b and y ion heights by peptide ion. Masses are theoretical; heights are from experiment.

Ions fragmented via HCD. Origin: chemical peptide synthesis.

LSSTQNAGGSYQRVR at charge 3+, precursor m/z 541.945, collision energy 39
175.119, 0.490 "y1"
201.123, 0.230 "b2"
274.187, 0.130 "y2"
361.209, 0.020 "y5++"
404.725, 0.030 "y6++"
430.288, 0.030 "y3"
433.236, 0.090 "y7++"
461.746, 0.350 "y8++"
497.265, 0.430 "y9++"
554.286, 0.700 "y10++"
558.347, 0.020 "y4"
618.316, 0.460 "y11++"
631.305, 0.020 "b6"
668.839, 0.360 "y12++"
712.355, 0.840 "y13++"
725.358, 0.010 "b14++"
755.871, 1.000 "y14++"
808.442, 0.020 "y6"
865.464, 0.030 "y7"
922.485, 0.110 "y8"
993.522, 0.050 "y9"
1066.480, 0.030 "b11"
1107.565, 0.060 "y10"

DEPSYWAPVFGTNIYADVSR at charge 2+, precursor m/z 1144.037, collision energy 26
175.119, 0.020 "y1"
262.151, 0.040 "y2"
342.130, 0.020 "b3"
361.219, 0.030 "y3"
429.162, 0.030 "b4"
476.246, 0.030 "y4"
547.283, 0.040 "y5"
592.225, 0.080 "b5"
710.347, 0.080 "y6"
719.870, 0.110 "y13++"
755.388, 0.070 "y14++"
778.304, 0.230 "b6"
823.431, 0.030 "y7"
848.428, 0.040 "y15++"
849.341, 0.540 "b7"
929.960, 0.030 "y16++"
937.474, 0.050 "y8"
946.394, 0.020 "b8"
1022.002, 0.460 "y18++"
1038.521, 0.050 "y9"
1045.463, 0.060 "b9"
1095.543, 0.180 "y10"
1192.531, 0.040 "b10"
1242.611, 0.160 "y11"
1341.680, 0.020 "y12"
1438.733, 1.000 "y13"
1509.770, 0.280 "y14"
1577.727, 0.020 "b14"
1695.849, 0.080 "y15"

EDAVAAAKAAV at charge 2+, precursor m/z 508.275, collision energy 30
118.086, 0.170 "y1"
189.123, 0.090 "y2"
245.077, 0.380 "b2"
301.187, 0.020 "y7++"
316.114, 0.740 "b3"
350.721, 0.030 "y8++"
388.255, 0.190 "y4"
415.182, 0.110 "b4"
459.293, 0.250 "y5"
486.219, 0.030 "b5"
530.330, 0.420 "y6"
557.257, 0.030 "b6"
601.367, 1.000 "y7"
700.435, 0.150 "y8"
771.472, 0.080 "y9"
827.426, 0.050 "b9"
898.463, 0.050 "b10"

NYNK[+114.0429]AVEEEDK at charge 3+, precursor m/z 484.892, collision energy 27
147.113, 0.060 "y1"
262.140, 0.180 "y2"
278.114, 0.180 "b2"
317.651, 0.040 "b4++"
325.137, 0.010 "y5++"
353.169, 0.060 "b5++"
374.672, 0.070 "y6++"
391.182, 0.110 "y3"
402.704, 0.020 "b6++"
520.225, 0.300 "y4"
531.259, 0.140 "y8++"
588.281, 0.220 "y9++"
634.294, 0.040 "b4"
649.268, 1.000 "y5"
669.812, 0.130 "y10++"
705.331, 0.190 "b5"
748.336, 0.550 "y6"
804.400, 0.030 "b6"
819.373, 0.280 "y7"
1061.511, 0.020 "y8"

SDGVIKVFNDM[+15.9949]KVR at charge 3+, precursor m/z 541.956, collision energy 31
175.119, 0.290 "y1"
201.645, 0.020 "y3++"
203.066, 0.730 "b2"
260.088, 0.730 "b3"
274.187, 0.140 "y2"
275.163, 0.350 "y4++"
332.676, 0.070 "y5++"
359.156, 0.300 "b4"
389.697, 0.050 "y6++"
402.282, 0.160 "y3"
463.232, 0.150 "y7++"
472.240, 0.070 "b5"
480.761, 0.100 "b9++"
512.766, 0.240 "y8++"
538.275, 0.020 "b10++"
549.318, 0.150 "y4"
576.813, 0.680 "y9++"
600.335, 0.120 "b6"
633.355, 1.000 "y10++"
664.345, 0.120 "y5"
682.890, 0.110 "y11++"
699.404, 0.100 "b7"
711.400, 0.950 "y12++"
768.914, 0.240 "y13++"
778.388, 0.130 "y6"
846.472, 0.030 "b8"
925.456, 0.300 "y7"
960.515, 0.160 "b9"
1024.524, 0.250 "y8"
1075.542, 0.050 "b10"
1152.619, 0.050 "y9"

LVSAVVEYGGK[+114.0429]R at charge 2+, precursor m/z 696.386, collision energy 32
175.119, 0.060 "y1"
213.160, 0.220 "b2"
300.192, 0.090 "b3"
371.229, 0.210 "b4"
461.741, 0.020 "y7++"
470.297, 0.110 "b5"
474.278, 0.050 "y3"
531.300, 0.250 "y4"
569.366, 0.020 "b6"
590.309, 0.020 "y10++"
694.363, 0.470 "y5"
823.406, 0.640 "y6"
922.474, 1.000 "y7"
1021.543, 0.340 "y8"
1092.580, 0.130 "y9"
1179.612, 0.620 "y10"
1278.680, 0.020 "y11"

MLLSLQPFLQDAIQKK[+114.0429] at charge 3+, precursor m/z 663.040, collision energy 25
245.132, 0.650 "b2"
261.156, 0.110 "y1"
315.700, 0.020 "y4++"
358.216, 0.140 "b3"
389.251, 0.110 "y2"
445.248, 0.090 "b4"
472.762, 0.050 "y7++"
517.309, 0.210 "y3"
529.304, 0.050 "y8++"
558.332, 0.060 "b5"
630.393, 0.200 "y4"
651.364, 0.750 "y10++"
686.391, 0.250 "b6"
701.430, 0.180 "y5"
715.394, 0.160 "y11++"
771.936, 0.150 "y12++"
783.443, 0.040 "b7"
815.452, 0.550 "y13++"
816.457, 0.450 "y6"
863.982, 0.070 "b15++"
871.994, 1.000 "y14++"
928.536, 0.180 "y15++"
930.512, 0.100 "b8"
944.516, 0.240 "y7"
1043.596, 0.040 "b9"
1057.600, 0.100 "y8"
1301.721, 0.310 "y10"
1357.718, 0.020 "b12"

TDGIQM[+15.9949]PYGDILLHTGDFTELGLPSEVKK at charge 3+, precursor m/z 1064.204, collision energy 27
147.113, 0.056 "y1"
217.082, 0.083 "b2"
274.103, 0.500 "b3"
275.208, 0.083 "y2"
374.276, 0.056 "y3"
387.187, 0.250 "b4"
515.246, 0.222 "b5"
662.281, 0.389 "b6"
687.404, 0.444 "y6"
800.488, 0.028 "y7"
857.509, 0.222 "y8"
879.457, 0.111 "y16++"
922.430, 0.056 "b17++"
970.593, 0.111 "y9"
1049.083, 0.056 "y19++"
1099.636, 0.056 "y10"
1106.597, 0.056 "y20++"
1135.107, 0.139 "y21++"
1200.683, 0.056 "y11"
1216.639, 0.056 "y22++"
1265.165, 1.000 "y23++"
1338.683, 0.250 "y24++"
1347.752, 0.111 "y12"
1402.712, 0.083 "y25++"
1519.800, 0.056 "y14"
1620.848, 0.056 "y15"
1757.907, 0.056 "y16"

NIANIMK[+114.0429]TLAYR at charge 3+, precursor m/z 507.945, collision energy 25
175.119, 0.060 "y1"
228.134, 0.300 "b2"
261.655, 0.010 "y4++"
299.171, 0.160 "b3"
312.179, 0.010 "y5++"
338.182, 0.140 "y2"
409.219, 0.420 "y3"
413.214, 0.040 "b4"
433.248, 0.120 "y6++"
450.242, 0.010 "b7++"
498.768, 0.170 "y7++"
522.303, 0.220 "y4"
526.298, 0.090 "b5"
555.310, 0.170 "y8++"
612.332, 0.120 "y9++"
623.351, 0.420 "y5"
647.850, 1.000 "y10++"
657.339, 0.040 "b6"
674.358, 0.020 "b11++"
704.392, 0.060 "y11++"
865.489, 0.170 "y6"
996.530, 0.160 "y7"
1109.614, 0.030 "y8"

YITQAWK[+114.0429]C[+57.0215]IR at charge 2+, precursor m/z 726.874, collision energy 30
175.119, 0.200 "y1"
277.155, 0.380 "b2"
288.203, 0.060 "y2"
378.202, 0.140 "b3"
438.729, 0.040 "y5++"
448.234, 0.270 "y3"
474.248, 0.060 "y6++"
506.261, 0.050 "b4"
538.277, 0.040 "y7++"
577.298, 0.090 "b5"
588.801, 0.420 "y8++"
645.343, 0.030 "y9++"
690.372, 0.400 "y4"
763.377, 0.030 "b6"
876.451, 0.790 "y5"
947.488, 1.000 "y6"
1005.515, 0.030 "b7"
1075.547, 0.390 "y7"
1176.594, 0.940 "y8"